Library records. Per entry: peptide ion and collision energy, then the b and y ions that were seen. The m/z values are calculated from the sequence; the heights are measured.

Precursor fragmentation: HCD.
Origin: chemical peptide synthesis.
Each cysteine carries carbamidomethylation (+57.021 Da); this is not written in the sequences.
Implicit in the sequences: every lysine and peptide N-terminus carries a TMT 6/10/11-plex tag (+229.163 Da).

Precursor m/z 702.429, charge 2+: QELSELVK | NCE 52
358.2288 = 93 <b1>
376.2757 = 50 <y1>
475.3441 = 17 <y2>
487.2714 = 100 <b2>
588.4282 = 8 <y3>
600.3555 = 28 <b3>
687.3875 = 32 <b4>
816.4301 = 22 <b5>
929.5141 = 3 <b6>

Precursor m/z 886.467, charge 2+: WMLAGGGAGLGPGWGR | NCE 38
175.1190 = 21 <y1>
232.1404 = 8 <y2>
416.2495 = 100 <b1>
418.2197 = 7 <y3>
475.2412 = 3 <y4>
547.2900 = 80 <b2>
572.2939 = 17 <y5>
629.3154 = 15 <y6>
660.3741 = 41 <b3>
731.4112 = 22 <b4>
742.3995 = 4 <y7>
788.4327 = 8 <b5>
799.4210 = 8 <y8>
845.4541 = 5 <b6>
870.4581 = 3 <y9>
902.4756 = 9 <b7>
927.4796 = 4 <y10>
973.5127 = 7 <b8>
984.5010 = 8 <y11>
1030.5342 = 16 <b9>
1041.5225 = 25 <y12>
1112.5596 = 31 <y13>
1143.6182 = 8 <b10>
1200.6396 = 8 <b11>
1225.6437 = 21 <y14>
1354.7139 = 2 <b13>
1356.6841 = 22 <y15>
1597.8147 = 2 <b15>

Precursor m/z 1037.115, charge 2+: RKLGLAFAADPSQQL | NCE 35
260.1605 = 2 <y2>
386.2713 = 2 <b1>
572.3038 = 6 <y5>
622.9158 = 7 <b7++>
658.4344 = 8 <b8++>
693.9529 = 6 <b9++>
751.4664 = 100 <b10++>
799.9928 = 1 <b11++>
843.5088 = 3 <b12++>
907.5381 = 3 <b13++>
971.5674 = 3 <b14++>
1097.7559 = 1 <b6>
1315.8615 = 2 <b8>
1386.8986 = 2 <b9>
1501.9255 = 12 <b10>

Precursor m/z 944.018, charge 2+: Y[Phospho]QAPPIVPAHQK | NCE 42
376.2757 = 58 <y1>
473.1999 = 67 <b1>
504.3343 = 61 <y2>
601.2584 = 98 <b2>
641.3932 = 38 <y3>
672.2955 = 100 <b3>
712.4304 = 12 <y4>
769.3483 = 11 <b4>
809.4831 = 91 <y5>
908.5515 = 20 <y6>
979.4852 = 16 <b6>
1078.5536 = 14 <b7>
1118.6884 = 11 <y8>
1215.7411 = 13 <y9>

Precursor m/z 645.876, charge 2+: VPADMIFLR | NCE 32
175.1190 = 18 <y1>
288.2030 = 2 <y2>
329.2386 = 82 <b1>
435.2714 = 2 <y3>
481.7600 = 2 <y8++>
497.3285 = 1 <b3>
548.3555 = 1 <y4>
612.3555 = 29 <b4>
679.3960 = 35 <y5>
743.3959 = 12 <b5>
794.4229 = 3 <y6>
856.4800 = 14 <b6>
865.4600 = 2 <y7>
962.5128 = 100 <y8>
1003.5484 = 9 <b7>
1116.6324 = 4 <b8>

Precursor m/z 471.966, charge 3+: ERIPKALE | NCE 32
148.0604 = 50 <y1>
258.1606 = 100 <b2++>
261.1445 = 50 <y2>
314.7026 = 15 <b3++>
359.2128 = 20 <b1>
393.7498 = 25 <y5++>
515.3139 = 15 <b2>
528.3423 = 30 <y7++>
541.8580 = 20 <b5++>
577.3765 = 20 <b6++>
689.4395 = 10 <y4>
786.4922 = 50 <y5>
899.5764 = 15 <y6>

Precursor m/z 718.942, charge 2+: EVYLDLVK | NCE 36
359.2128 = 84 <b1>
376.2757 = 81 <y1>
458.2812 = 62 <b2>
475.3441 = 32 <y2>
588.4282 = 83 <y3>
621.3445 = 51 <b3>
703.4551 = 41 <y4>
734.4286 = 27 <b4>
816.5392 = 27 <y5>
849.4556 = 100 <b5>
962.5396 = 38 <b6>
979.6025 = 38 <y6>
1061.6080 = 28 <b7>
1078.6710 = 24 <y7>

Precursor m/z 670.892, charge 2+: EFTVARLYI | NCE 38
132.1019 = 6 <y1>
295.1652 = 41 <y2>
359.2128 = 76 <b1>
408.2493 = 2 <y3>
467.2714 = 100 <b6++>
506.2812 = 25 <b2>
523.8134 = 20 <b7++>
564.3504 = 6 <y4>
605.3451 = 29 <b8++>
607.3289 = 59 <b3>
635.3875 = 10 <y5>
706.3973 = 76 <b4>
734.4559 = 10 <y6>
777.4344 = 33 <b5>
835.5036 = 17 <y7>
982.5720 = 40 <y8>

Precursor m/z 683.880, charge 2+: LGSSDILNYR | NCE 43
175.1190 = 58 <y1>
338.1823 = 19 <y2>
343.2543 = 23 <b1>
400.2757 = 11 <b2>
452.2252 = 8 <y3>
487.3078 = 8 <b3>
565.3093 = 7 <y4>
574.3398 = 6 <b4>
678.3933 = 42 <y5>
689.3668 = 100 <b5>
793.4203 = 2 <y6>
802.4508 = 19 <b6>
880.4523 = 1 <y7>
915.5349 = 5 <b7>
967.4843 = 1 <y8>
1024.5059 = 8 <y9>
1029.5778 = 4 <b8>

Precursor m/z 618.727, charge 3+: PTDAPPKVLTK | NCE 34
376.2757 = 28 <y1>
477.3234 = 11 <y2>
543.2976 = 72 <b3>
572.3969 = 6 <y6++>
583.3527 = 22 <b7++>
590.4075 = 17 <y3>
614.3347 = 22 <b4>
620.9233 = 67 <y7++>
632.8869 = 17 <b8++>
656.4418 = 100 <y8++>
739.9528 = 6 <b10++>

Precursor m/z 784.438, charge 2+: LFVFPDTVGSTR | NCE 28
175.1190 = 13 <y1>
343.2543 = 65 <b1>
420.2201 = 5 <y4>
490.2458 = 2 <y9++>
490.3227 = 43 <b2>
519.2885 = 3 <y5>
589.3911 = 49 <b3>
620.3362 = 100 <y6>
736.4595 = 47 <b4>
832.4159 = 43 <y8>
948.5392 = 58 <b6>
979.4843 = 43 <y9>
1049.5869 = 4 <b7>
1078.5527 = 21 <y10>
1148.6553 = 7 <b8>
1205.6768 = 5 <b9>
1225.6212 = 49 <y11>
1393.7565 = 4 <b11>